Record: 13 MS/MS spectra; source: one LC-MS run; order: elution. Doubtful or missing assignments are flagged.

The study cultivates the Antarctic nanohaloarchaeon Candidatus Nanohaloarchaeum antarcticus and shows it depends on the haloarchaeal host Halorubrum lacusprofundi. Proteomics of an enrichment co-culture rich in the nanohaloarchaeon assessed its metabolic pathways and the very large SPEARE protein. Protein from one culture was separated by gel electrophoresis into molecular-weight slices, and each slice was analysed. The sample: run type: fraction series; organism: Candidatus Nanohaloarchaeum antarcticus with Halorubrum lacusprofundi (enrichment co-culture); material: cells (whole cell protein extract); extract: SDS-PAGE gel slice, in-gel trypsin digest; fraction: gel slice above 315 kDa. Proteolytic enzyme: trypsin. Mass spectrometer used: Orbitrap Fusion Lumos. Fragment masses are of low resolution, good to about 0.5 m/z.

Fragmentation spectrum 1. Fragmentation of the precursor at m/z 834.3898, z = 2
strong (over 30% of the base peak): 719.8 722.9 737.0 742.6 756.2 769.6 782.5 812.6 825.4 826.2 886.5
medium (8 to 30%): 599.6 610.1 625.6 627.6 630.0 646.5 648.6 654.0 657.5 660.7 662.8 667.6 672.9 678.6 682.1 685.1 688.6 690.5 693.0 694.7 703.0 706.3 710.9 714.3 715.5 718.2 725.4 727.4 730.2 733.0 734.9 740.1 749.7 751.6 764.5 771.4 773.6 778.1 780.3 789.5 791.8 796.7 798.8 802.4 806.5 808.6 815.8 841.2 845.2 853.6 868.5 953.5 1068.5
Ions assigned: 725.4 is y6, 782.5 is y7 +G, 1068.5 is y10 +NGN(+0.98), 714.3 is b6, 771.4 is b7 +G, 886.5 is b8 +N(+0.98), 868.5 is b8-H2O, 825.4 is p-H2O++
Interpretation: EVTNRNGN(+0.98)GYATNTR
Chance of being right: 20%
Other possibilities: EVTNRN(+0.98)GNGYATNTR (5%)
Neutral mass: 1666.765 Da

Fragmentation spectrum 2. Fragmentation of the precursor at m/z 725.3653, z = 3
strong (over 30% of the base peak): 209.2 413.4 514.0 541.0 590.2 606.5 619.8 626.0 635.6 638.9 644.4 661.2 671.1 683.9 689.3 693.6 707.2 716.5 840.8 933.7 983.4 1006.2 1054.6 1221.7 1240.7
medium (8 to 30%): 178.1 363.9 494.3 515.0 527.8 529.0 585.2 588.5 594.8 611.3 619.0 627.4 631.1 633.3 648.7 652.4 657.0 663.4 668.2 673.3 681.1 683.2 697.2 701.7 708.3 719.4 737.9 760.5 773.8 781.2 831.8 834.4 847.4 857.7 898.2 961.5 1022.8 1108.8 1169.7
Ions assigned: 673.3 is y6, 1054.6 is y10, 527.8 is y10++, 1169.7 is y11 +D, 585.2 is y11++, 1240.7 is y12 +A, 840.8 is y16++, 898.2 is y17++ +D, 933.7 is y18++ +A, 701.7 is y20+++ +HV, 209.2 is b2 +AH, 494.3 is b5 +VAD, 834.4 is b8 +PEN, 644.4 is b13++, 635.6 is b13-H2O++, 983.4 is y9 or y19++, 719.4 is p-H2O+++
Interpretation: AHVADPENVADAPGRPPNFAK picked at isotope +1
Chance of being right: 99%
Molecular formula: C95H145N29O30; Neutral mass: 2173.074 Da (M+1 peak); Order not fixed by the main ion series: P6-N8, A12-P13, G14-R15, P16-K21

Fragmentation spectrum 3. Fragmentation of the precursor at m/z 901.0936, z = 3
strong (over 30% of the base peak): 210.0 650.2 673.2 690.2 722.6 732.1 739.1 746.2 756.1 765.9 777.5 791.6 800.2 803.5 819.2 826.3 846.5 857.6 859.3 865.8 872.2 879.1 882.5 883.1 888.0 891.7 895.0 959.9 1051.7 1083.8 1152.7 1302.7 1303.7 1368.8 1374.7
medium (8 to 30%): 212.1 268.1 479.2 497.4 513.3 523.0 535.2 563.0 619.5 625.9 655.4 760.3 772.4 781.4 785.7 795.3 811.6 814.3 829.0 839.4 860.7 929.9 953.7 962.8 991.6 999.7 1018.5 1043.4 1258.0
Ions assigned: -
Interpretation: unassigned
Neutral mass: 2700.259 Da

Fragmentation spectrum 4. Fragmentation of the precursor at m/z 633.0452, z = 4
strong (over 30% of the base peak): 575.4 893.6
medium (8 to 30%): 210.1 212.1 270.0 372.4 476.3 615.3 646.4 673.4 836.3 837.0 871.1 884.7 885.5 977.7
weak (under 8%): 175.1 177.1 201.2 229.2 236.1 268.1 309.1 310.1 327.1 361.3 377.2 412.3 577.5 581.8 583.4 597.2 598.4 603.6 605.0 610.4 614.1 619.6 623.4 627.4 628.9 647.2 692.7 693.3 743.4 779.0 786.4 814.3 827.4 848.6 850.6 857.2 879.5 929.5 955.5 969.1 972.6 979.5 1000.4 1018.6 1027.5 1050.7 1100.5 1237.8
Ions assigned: 175.1 is y1 +R, 377.2 is y3 +MA, 476.3 is y4 +V, 575.4 is y5 +V, 646.4 is y6 +A, 743.4 is y7 +P, 372.4 is y7++, 673.4 is b7, 786.4 is b8 +I, 1100.5 is b11 +ADQ, 893.6 is b17++, 977.7 is b19++ +PA, 229.2 is y2-NH3, 836.3 is b16++ or y15++, 884.7 is b17-H2O++ or b17-NH3++, 647.2 is y6 M+1
Interpretation: ARDSAGDIADQHFGDDNPAVVMAR picked at isotope +1
Chance of being right: 80%
Other possibilities: ARDSAGDIADQHFGDDN(+0.98)PAVVMAR (15%)
Neutral mass: 2528.152 Da (M+1 peak)

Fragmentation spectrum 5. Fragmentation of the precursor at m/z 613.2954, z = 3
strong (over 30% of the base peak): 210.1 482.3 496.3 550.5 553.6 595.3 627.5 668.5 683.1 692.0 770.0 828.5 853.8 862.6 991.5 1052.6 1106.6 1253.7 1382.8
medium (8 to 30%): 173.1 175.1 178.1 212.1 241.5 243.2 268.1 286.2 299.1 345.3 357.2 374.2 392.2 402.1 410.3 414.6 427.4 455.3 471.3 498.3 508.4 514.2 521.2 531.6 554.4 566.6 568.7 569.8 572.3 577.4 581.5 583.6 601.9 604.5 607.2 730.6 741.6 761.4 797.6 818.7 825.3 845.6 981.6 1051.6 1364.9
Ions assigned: 175.1 is y1 +R, 345.3 is y3 +AV, 482.3 is y4 +H, 581.5 is y5 +V, 668.5 is y6 +S, 828.5 is y7 +C(+57.02), 991.5 is y8 +Y, 496.3 is y8++, 1106.6 is y9 +D, 553.6 is y9++, 1253.7 is y10 +F, 627.5 is y10++, 1382.8 is y11 +E, 692.0 is y11++, 741.6 is y12++ +V, 770.0 is y13++ +G, 862.6 is y15++ +GQ, 299.1 is b3 +IGQ, 455.3 is b5 +GV, 427.4 is a5, 607.2 is p-H2O+++
Interpretation: IGQGVEFDYC(+57.02)SVHAVR picked at isotope +1
Chance of being right: 99%
Molecular formula: C80H121N23O25S; Neutral mass: 1836.864 Da (M+1 peak); Order not fixed by the main ion series: G2-Q3, A14-V15

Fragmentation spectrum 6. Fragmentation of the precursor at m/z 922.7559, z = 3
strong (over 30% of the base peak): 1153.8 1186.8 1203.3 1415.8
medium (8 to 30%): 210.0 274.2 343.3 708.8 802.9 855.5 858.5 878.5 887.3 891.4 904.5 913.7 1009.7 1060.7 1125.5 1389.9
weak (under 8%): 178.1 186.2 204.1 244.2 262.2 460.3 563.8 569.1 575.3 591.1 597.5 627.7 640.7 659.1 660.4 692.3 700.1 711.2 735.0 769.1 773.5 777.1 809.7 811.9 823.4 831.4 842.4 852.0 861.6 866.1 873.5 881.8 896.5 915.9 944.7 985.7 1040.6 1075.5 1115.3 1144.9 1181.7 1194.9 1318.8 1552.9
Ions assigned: 575.3 is y5, 1009.7 is y9, 1181.7 is y11 +GD, 1318.8 is y12 +H, 1415.8 is y13 +P, 708.8 is y13++, 1552.9 is y14 +H, 777.1 is y14++, 858.5 is y15++ +Y, 944.7 is y17++ +GD, 1060.7 is y19++ +TM, 1125.5 is y20++ +E, 1203.3 is y22++ +VG, 802.9 is y22+++, 262.2 is b3 +SSS, 878.5 is b9, 904.5 is y8-H2O, 244.2 is b3-H2O, 343.3 is b4-H2O, 913.7 is b18-H2O++, 1153.8 is y21++ or b22++
Interpretation: SSSVVGETMGDYHPHGDSAIYDTLAR picked at isotope +1
Chance of being right: 99%
Molecular formula: C117H177N33O43S; Neutral mass: 2765.246 Da (M+1 peak); Order not fixed by the main ion series: V5-G6, T8-M9, G10-D11, G16-D17, S18-Y21, D22-R26

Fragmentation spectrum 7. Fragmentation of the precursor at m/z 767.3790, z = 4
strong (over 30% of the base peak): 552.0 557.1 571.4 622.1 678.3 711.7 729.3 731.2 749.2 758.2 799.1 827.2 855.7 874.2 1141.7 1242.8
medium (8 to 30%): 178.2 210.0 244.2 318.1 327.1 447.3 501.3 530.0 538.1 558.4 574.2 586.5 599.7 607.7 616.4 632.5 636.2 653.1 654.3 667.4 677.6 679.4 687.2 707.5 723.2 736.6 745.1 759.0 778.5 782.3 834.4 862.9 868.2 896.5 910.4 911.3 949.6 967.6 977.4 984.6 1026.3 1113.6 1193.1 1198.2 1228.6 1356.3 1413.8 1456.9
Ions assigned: 616.4 is y5, 731.2 is y6 +D, 1141.7 is y10, 571.4 is y10++, 1242.8 is y11 +T, 622.1 is y11++, 1456.9 is y13 +TI, 729.3 is y13++, 778.5 is y14++ +V, 827.2 is y15++ +P, 552.0 is y15+++, 855.7 is y16++ +G, 977.4 is y18++ +DQ, 799.1 is y23+++, 874.2 is y25+++ +PK, 318.1 is b3 +SDD, 447.3 is b4 +E, 984.6 is b10, 1113.6 is b11 +E, 1228.6 is b12 +D, 1413.8 is b14 +QG, 707.5 is b14++, 654.3 is b6-H2O, 896.5 is b9-NH3
Interpretation: SDDEPKPGSAEDQGPVTITPELADRLAEK picked at isotope +1
Chance of being right: 99%
Molecular formula: C129H209N35O51; Neutral mass: 3065.487 Da (M+1 peak); Order not fixed by the main ion series: S1-D3, P5-K6, P7-A10, T17-I18, P20-A23, R25-K29

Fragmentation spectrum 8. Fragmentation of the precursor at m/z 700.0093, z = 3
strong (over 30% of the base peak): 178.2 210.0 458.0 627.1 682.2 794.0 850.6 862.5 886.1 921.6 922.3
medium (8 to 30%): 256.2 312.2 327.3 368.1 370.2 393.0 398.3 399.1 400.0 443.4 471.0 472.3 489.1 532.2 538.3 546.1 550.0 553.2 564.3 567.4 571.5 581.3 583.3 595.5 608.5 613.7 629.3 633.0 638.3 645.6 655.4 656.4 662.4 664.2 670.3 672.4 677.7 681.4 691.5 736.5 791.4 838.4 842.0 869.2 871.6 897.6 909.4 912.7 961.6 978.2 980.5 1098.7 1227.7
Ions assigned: 662.4 is y6, 791.4 is y7 +E, 862.5 is y8 +A, 961.6 is y9 +V, 1098.7 is y10 +H, 550.0 is y10++, 1227.7 is y11 +E, 736.5 is y13++ +DE, 794.0 is y14++ +D, 850.6 is y15++ +L, 886.1 is y16++ +A, 921.6 is y17++ +A, 978.2 is y18++ +L, 256.2 is b3 +AAL, 327.3 is b4 +A, 398.3 is b5 +A
Interpretation: AALAALDDEEHVAESVETAR picked at isotope +1
Chance of being right: 99%
Molecular formula: C87H141N25O35; Neutral mass: 2097.006 Da (M+1 peak); Order not fixed by the main ion series: D8-E9, S15-R20

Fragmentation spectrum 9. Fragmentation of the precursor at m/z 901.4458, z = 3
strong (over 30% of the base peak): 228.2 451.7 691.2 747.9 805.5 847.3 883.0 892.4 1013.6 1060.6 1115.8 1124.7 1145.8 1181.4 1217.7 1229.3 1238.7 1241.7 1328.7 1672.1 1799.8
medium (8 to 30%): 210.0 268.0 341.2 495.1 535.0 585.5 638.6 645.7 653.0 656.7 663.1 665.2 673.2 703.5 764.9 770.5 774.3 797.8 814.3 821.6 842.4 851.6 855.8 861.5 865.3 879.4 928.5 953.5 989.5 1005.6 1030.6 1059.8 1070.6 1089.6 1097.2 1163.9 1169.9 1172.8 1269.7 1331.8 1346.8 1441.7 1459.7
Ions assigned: 691.2 is y6, 805.5 is y8 +GG, 1030.6 is y10 +QP, 1145.8 is y11 +D, 774.3 is y14++ +SWE, 1124.7 is y21++, 1181.4 is y22++ +I, 228.2 is b2 +LN, 341.2 is b3 +I, 953.5 is b8, 1241.7 is b12, 1672.1 is b15 +WED, 1799.8 is b16 +Q, 1013.6 is y10-NH3
Interpretation: LNIIEVDRGSGSWEDQPGGTNSLTR picked at isotope +1
Chance of being right: 99%
Molecular formula: C113H181N35O42; Neutral mass: 2701.316 Da (M+1 peak); Order not fixed by the main ion series: L1-N2, E5-R8, G9-G11, W13-E14, T20-R25

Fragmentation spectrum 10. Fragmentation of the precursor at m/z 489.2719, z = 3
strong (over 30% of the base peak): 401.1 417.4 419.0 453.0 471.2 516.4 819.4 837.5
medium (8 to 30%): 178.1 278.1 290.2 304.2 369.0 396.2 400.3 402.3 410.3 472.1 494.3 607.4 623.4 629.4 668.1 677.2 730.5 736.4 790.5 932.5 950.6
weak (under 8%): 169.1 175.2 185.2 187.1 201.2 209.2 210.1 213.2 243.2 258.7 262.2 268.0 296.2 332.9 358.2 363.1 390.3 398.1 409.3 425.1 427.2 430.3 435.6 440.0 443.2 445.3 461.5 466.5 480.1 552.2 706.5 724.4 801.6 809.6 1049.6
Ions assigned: -
Interpretation: not identified
Neutral mass: 1464.794 Da

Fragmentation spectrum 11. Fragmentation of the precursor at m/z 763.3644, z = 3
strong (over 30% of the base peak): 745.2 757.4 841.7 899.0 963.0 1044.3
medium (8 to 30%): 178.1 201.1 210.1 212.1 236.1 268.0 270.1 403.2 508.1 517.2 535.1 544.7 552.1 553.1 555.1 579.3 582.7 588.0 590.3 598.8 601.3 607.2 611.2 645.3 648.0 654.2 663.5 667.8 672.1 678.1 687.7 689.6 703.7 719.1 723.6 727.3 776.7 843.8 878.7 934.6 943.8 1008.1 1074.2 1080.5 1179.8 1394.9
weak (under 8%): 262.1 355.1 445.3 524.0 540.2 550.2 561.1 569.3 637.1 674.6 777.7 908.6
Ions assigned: 262.1 is y5++, 582.7 is y11++, 667.8 is y13++ +GL, 703.7 is y14++ +A, 776.7 is y15++ +F, 841.7 is y16++ +E, 899.0 is y17++ +D, 934.6 is y18++ +A, 963.0 is y19++ +G, 1044.3 is y20++ +Y, 403.2 is b4-NH3, 757.4 is p-H2O+++
Interpretation: QAYGADEFAGLRTPAESFGSGR picked at isotope +1
Chance of being right: 90%
Other possibilities: Q(+0.98)AYGADEFAGLRTPAESFGSGR (10%)
Molecular formula: C99H147N29O34; Neutral mass: 2287.071 Da (M+1 peak); Order not fixed by the main ion series: Q1-A2, G10-L11, R12-S17, F18-R22

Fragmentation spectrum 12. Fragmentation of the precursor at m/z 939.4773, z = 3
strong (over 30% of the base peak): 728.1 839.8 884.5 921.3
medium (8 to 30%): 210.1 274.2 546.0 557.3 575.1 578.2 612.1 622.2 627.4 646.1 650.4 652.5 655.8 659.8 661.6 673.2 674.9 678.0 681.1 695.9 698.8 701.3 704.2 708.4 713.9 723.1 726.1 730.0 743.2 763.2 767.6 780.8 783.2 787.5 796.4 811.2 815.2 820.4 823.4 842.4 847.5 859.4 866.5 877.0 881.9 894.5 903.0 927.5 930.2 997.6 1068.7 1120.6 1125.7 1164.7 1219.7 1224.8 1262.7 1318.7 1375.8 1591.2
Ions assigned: 274.2 is y2 +VR, 557.3 is y5 +PAD, 787.5 is y7 +TE, 884.5 is y8 +P, 997.6 is y9 +L, 1068.7 is y10 +A, 1125.7 is y11 +G, 1224.8 is y12 +V, 655.8 is y19+++, 622.2 is b5, 1120.6 is b9, 1219.7 is b10 +V, 1318.7 is b11 +V, 1375.8 is b12 +G, 796.4 is b14++ +SE, 839.8 is y17-H2O++, 723.1 is b13-H2O++, 823.4 is a7
Interpretation: YEVTEDNRLVVGSEVGALPTEPADVR picked at isotope +1
Chance of being right: 99%
Molecular formula: C121H195N33O44; Neutral mass: 2815.410 Da (M+1 peak); Order not fixed by the main ion series: Y1-E5, D6-N7, R8-L9, S13-E14, T20-E21, P22-D24, V25-R26

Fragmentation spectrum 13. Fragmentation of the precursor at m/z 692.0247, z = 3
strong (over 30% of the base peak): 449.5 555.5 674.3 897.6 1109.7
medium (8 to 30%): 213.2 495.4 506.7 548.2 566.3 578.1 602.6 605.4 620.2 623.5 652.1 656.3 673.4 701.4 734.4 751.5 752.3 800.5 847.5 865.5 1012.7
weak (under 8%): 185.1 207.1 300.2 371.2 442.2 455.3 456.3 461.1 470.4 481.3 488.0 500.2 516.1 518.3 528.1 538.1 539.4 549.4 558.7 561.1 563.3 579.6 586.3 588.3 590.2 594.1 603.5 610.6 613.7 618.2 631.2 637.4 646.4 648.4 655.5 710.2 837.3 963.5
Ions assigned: 602.6 is y5, 701.4 is y6 +V, 800.5 is y7 +V, 897.6 is y8 +P, 449.5 is y8++, 1012.7 is y9 +D, 506.7 is y9++, 1109.7 is y10 +P, 555.5 is y10++, 495.4 is b4, 566.3 is b5 +A, 752.3 is b7 +GE, 865.5 is b8 +L, 637.4 is b12++, 470.4 is y4-H2O, 548.2 is b5-H2O, 734.4 is b7-H2O, 847.5 is b8-H2O, 603.5 is y5 M+1
Interpretation: SFMEAGELVPDPVVNEIVK picked at isotope +1
Chance of being right: 99%
Molecular formula: C93H149N21O30S; Neutral mass: 2073.052 Da (M+1 peak); Order not fixed by the main ion series: S1-E4, G6-E7, N15-K19